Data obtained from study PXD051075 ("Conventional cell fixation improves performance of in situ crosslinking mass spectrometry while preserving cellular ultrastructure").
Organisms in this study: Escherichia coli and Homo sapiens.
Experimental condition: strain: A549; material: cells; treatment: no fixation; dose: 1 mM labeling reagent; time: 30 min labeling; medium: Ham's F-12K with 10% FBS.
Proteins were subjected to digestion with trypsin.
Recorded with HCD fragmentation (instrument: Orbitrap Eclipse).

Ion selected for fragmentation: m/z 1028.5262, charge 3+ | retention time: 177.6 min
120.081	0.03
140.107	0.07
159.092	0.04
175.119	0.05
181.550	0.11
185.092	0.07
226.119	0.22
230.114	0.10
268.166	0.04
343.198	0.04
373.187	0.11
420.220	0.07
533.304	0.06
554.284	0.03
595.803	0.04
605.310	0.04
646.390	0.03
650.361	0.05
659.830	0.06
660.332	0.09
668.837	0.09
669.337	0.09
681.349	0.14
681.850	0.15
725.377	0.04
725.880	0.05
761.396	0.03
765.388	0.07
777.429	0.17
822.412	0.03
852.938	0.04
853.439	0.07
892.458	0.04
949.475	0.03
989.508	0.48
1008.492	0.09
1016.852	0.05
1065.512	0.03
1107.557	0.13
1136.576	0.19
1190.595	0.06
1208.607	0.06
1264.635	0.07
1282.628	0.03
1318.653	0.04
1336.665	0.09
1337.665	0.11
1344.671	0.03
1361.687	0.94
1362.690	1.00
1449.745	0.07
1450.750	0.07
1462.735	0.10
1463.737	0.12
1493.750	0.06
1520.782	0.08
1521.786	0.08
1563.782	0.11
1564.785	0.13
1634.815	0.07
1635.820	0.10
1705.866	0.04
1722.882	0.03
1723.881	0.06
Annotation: 120.08 is Imm-F, 159.09 is Imm-W, 175.12 is y_1, 226.12 is internal PQ, 230.11 is internal TQ, 343.20 is internal TQI, 373.19 is internal PQF, 420.22 is y_4, 533.30 is y_5, 554.28 is b_10^2+, 595.80 is b_11-18^2+, 646.39 is y_6, 659.83 is b_12-18^2+, 660.33 is b_12-17^2+, 668.84 is b_12^2+, 669.34 is b_12^2+ iso1, 681.35 is y_12^2+, 681.85 is y_12^2+ iso1, 725.38 is b_13^2+, 725.88 is b_13^2+ iso1, 765.39 is b_7, 777.43 is y_7, 822.41 is b_8, 852.94 is b_16-18^2+, 853.44 is b_16-17^2+, 892.46 is y_8, 989.51 is y_9, 1008.49 is b_9, 1107.56 is b_10, 1136.58 is y_10, 1190.60 is b_11-18, 1208.61 is b_11, 1264.64 is y_11, 1318.65 is b_12-18, 1336.67 is b_12, 1337.67 is b_12 iso1, 1344.67 is y_12-17, 1361.69 is y_12, 1362.69 is y_12 iso1, 1449.75 is b_13, 1450.75 is b_13 iso1, 1462.74 is y_13, 1463.74 is y_13 iso1, 1520.78 is b_14, 1521.79 is b_14 iso1, 1563.78 is y_14, 1564.79 is y_14 iso1, 1634.82 is y_15, 1635.82 is y_15 iso1, 1705.87 is b_16-17, 1722.88 is b_16, 1723.88 is b_16 iso1
Likeliest peptide: GTLK(+57.02)GHNGWVTQIATTPQFPDMILSASR
Est. probability: 0.55
Could also be: GTLKGH(+57.02)NGWVTQIATTPQFPDMILSASR 0.15; (+57.02)-GTLKGHNGWVTQIATTPQFPDMILSASR 0.05
Observed mass: 3082.557 Da